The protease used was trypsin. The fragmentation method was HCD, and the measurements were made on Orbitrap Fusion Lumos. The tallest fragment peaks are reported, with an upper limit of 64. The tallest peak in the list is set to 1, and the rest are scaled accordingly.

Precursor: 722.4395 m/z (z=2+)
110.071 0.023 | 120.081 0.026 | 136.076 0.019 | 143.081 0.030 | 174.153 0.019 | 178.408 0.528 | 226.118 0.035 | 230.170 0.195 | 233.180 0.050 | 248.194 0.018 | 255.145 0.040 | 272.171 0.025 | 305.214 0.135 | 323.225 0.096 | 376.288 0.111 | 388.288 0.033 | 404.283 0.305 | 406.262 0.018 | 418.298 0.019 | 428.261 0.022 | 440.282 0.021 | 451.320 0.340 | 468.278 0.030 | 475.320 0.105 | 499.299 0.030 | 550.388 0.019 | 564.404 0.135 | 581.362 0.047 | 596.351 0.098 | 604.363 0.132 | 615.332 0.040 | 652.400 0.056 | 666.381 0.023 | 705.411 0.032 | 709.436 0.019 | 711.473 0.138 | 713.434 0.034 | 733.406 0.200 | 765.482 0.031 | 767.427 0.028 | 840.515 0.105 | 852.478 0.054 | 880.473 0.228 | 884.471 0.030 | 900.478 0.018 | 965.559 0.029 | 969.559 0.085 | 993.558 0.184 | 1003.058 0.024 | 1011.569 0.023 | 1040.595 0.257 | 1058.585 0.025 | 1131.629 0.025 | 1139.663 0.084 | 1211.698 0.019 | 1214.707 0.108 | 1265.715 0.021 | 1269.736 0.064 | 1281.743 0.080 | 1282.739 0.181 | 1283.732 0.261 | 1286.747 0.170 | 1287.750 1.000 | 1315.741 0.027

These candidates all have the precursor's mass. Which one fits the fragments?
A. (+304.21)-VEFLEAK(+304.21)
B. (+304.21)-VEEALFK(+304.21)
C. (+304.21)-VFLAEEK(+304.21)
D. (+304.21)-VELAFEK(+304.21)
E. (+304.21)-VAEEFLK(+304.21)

The peptide is (+304.21)-VAEEFLK(+304.21) (E).

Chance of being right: 0.99
Fragment assignments: 451.320 is y_1; 564.404 is y_2; 711.473 is y_3; 840.515 is y_4; 969.559 is y_5; 1040.595 is y_6; 404.283 is b_1; 475.320 is b_2; 604.363 is b_3; 733.406 is b_4; 880.473 is b_5; 993.558 is b_6; 376.288 is a_1; 705.411 is a_4; 852.478 is a_5; 965.559 is a_6; 713.434 is parent-H2O²⁺; 120.081 is imm. F; 305.214 is whole tag